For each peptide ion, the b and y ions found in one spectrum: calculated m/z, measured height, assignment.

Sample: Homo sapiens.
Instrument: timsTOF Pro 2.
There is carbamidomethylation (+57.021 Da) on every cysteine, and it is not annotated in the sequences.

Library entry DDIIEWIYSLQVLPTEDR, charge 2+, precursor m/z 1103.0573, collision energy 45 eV
586.272   55 b5
617.289   100 y5
730.373   45 y6
829.441   45 y7
957.500   52 y8
1320.679   75 y11

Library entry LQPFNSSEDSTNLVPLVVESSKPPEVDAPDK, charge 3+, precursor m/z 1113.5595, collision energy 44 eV
242.150   38 b2
359.193   42 y3
430.230   22 y4
600.314   82 b5
687.346   49 b6
774.378   22 b7
903.421   44 b8
903.978   100 y17++
967.473   49 y9
1067.076   82 y20++

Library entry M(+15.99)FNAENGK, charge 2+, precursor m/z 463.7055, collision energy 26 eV
295.111   100 b2
318.177   24 y3
409.154   25 b3
447.220   45 y4
480.191   32 b4
518.257   84 y5
609.234   21 b5
632.300   9 y6
779.368   18 y7
780.298   47 b7

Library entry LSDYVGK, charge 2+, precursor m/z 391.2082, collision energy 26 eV
204.134   13 y2
303.203   38 y3
316.150   27 b3
466.266   16 y4
581.293   45 y5
668.325   100 y6

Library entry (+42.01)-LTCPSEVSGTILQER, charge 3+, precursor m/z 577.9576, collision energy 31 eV
304.162   56 y2
417.180   26 b3
432.220   44 y3
658.346   22 y12++
658.388   100 y5
730.308   44 b6
738.362   7 y13++
816.457   39 y7

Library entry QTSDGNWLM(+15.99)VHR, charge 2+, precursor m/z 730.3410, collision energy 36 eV
230.114   65 b2
312.178   83 y2
411.246   65 y3
432.173   15 b4
558.282   81 y4
603.237   82 b6
671.366   44 y5
857.445   100 y6
1028.509   14 y8
1230.568   14 y10
1285.563   35 b11
1331.616   15 y11

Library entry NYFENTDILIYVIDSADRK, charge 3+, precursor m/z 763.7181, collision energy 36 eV
278.114   56 b2
303.214   46 y2
402.714   100 y7++
425.182   94 b3
452.248   27 y8++
489.278   8 y4
533.780   37 y9++
554.225   31 b4
576.310   53 y5
590.322   66 y10++
668.267   28 b5
691.337   68 y6
703.406   15 y12++
760.920   37 y13++
769.315   21 b6
804.421   65 y7
811.443   54 y14++
868.465   51 y15++
884.342   17 b7
903.489   60 y8
932.986   79 y16++
997.426   25 b8
1006.520   47 y17++
1066.553   63 y9
1088.052   32 y18++
1110.510   18 b9
1179.637   51 y10
1292.721   12 y11

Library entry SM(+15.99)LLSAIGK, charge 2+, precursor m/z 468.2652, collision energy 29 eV
204.134   24 y2
235.075   32 b2
317.218   42 y3
348.159   45 b3
388.255   61 y4
461.243   55 b4
475.287   45 y5
548.275   23 b5
588.372   100 y6
619.312   19 b6
701.456   62 y7
848.491   11 y8

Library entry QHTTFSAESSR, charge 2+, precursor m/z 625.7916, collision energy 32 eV
262.151   38 y2
349.183   100 y3
367.172   58 b3
468.220   77 b4
478.226   40 y4
549.263   83 y5
636.295   49 y6
783.363   38 y7
884.411   40 y8
985.458   79 y9

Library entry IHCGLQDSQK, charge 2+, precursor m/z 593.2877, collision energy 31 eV
251.150   89 b2
468.202   77 b4
477.230   93 y4
581.286   100 b5
605.289   23 y5
775.394   52 y7
824.372   23 b7
935.425   34 y8

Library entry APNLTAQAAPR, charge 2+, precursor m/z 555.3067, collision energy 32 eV
272.172   18 y2
283.140   24 b3
343.209   11 y3
396.224   24 b4
414.246   11 y4
497.272   5 b5
542.305   31 y5
568.309   11 b6
613.342   73 y6
696.367   9 b7
714.389   100 y7
767.405   13 b8
827.473   16 y8
838.442   4 b9
941.516   19 y9
1038.569   19 y10